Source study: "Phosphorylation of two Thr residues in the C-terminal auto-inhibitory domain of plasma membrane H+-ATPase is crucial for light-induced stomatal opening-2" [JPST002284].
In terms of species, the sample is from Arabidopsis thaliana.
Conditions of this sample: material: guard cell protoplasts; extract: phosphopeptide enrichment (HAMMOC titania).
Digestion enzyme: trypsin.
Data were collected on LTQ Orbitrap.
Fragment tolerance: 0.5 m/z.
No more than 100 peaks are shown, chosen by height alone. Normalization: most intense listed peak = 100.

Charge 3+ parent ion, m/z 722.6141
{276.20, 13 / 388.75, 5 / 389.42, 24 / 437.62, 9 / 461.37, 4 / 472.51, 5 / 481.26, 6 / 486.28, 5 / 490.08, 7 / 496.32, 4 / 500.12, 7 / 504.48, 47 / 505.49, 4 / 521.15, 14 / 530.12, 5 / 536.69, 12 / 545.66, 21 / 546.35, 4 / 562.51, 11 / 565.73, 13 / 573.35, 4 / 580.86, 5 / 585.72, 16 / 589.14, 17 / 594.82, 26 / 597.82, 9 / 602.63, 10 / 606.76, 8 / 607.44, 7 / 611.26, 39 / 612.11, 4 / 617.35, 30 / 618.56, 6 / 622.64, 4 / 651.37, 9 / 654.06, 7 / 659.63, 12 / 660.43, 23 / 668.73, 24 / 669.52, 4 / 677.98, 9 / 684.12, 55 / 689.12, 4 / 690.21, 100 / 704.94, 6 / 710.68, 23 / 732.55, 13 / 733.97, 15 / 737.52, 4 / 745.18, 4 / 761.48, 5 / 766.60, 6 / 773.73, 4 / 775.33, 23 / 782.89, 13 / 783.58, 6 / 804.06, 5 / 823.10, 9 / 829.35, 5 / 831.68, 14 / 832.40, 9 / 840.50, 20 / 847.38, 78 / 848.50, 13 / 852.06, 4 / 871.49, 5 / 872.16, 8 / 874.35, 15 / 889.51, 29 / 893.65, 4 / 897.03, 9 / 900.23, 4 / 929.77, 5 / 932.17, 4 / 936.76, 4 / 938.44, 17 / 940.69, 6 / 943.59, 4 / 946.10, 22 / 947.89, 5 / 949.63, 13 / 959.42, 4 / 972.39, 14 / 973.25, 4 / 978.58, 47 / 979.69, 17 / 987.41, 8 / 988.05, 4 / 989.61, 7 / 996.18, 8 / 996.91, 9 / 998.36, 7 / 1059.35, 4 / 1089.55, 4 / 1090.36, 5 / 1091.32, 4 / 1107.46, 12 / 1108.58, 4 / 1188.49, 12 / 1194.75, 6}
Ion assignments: 276.20 -> y2, 389.42 -> y3, 504.48 -> y4, 617.35 -> y5, 732.55 -> y6, 847.38 -> y7, 978.58 -> y8, 1107.46 -> y9, 1194.75 -> y10, 597.82 -> y10++, 972.39 -> b8, 1059.35 -> b9, 1188.49 -> b10, 594.82 -> b10++, 660.43 -> b11++, 775.33 -> b13++, 889.51 -> b15++, 946.10 -> b16++, 689.12 -> y12-H3PO4++, 949.63 -> y16-H3PO4++, 761.48 -> b7-H3PO4, 874.35 -> b8-H3PO4, 481.26 -> b9-H3PO4++, 611.26 -> b11-H3PO4++, 651.37 -> b11-H2O++, 782.89 -> b14-H3PO4++, 823.10 -> b14-H2O++, 840.50 -> b15-H3PO4++, 897.03 -> b16-H3PO4++, 987.41 -> b17-H2O++, 690.21 -> prec-H3PO4+++, 505.49 -> y4 isotope, 848.50 -> y7 isotope, 973.25 -> b8 isotope, 979.69 -> y8 isotope, 1108.58 -> y9 isotope
Top hit: AVGS(ph)HC(cam)S(ph)LSEMDDLDLTR [0.98]
PTMs: phosphorylation on S4, carbamidomethylation on C6 and phosphorylation on S7 | Elemental formula: C80H134N24O38P2S2 | Calculated mass: 2164.8208 Da | Share of listed intensity explained: 57% | Bond coverage: 9 of 17 | Protein's organism: Arabidopsis thaliana | Stretches of unproven order: A1-L8, T17-R18